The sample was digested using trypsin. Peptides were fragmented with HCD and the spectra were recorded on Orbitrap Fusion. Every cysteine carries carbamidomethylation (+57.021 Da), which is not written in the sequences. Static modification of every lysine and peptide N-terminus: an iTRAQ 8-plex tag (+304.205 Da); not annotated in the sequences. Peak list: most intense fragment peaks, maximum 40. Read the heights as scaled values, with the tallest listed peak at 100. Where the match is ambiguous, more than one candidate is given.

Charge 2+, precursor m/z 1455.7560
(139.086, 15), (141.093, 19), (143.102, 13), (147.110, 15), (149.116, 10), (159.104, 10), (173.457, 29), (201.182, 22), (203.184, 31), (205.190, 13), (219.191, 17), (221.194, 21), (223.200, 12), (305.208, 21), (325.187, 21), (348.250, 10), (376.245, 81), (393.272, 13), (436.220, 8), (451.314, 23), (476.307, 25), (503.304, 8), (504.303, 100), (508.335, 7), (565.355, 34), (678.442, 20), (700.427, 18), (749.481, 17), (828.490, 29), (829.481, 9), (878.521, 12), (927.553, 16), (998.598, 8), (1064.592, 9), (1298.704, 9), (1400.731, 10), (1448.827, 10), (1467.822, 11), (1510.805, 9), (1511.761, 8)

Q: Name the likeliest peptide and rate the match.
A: AQPVQVAEGSEPDSFWEALGGK
Confidence in the match: 0.99

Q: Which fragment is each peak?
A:
325.187  internal QPV
348.250  a1
376.245  b1
451.314  y1
476.307  a2
504.303  b2
508.335  y2
565.355  y3
678.442  y4
700.427  b4
749.481  y5
828.490  b5
878.521  y6
927.553  b6
998.598  b7
1064.592  y7
1298.704  y9
1400.731  b11
1510.805  y11

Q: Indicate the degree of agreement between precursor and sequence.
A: Taking 1455.7583 as the calculated m/z, the error equals -1.6 ppm.

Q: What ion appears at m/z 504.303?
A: That peak, m/z 504.303, is b2: the first 2 residues (AQ), charge 1+.

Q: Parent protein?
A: Gelsolin (GSN, P20305), residues 617 to 638 (shared; other genes: 27).

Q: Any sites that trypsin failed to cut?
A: No site was missed.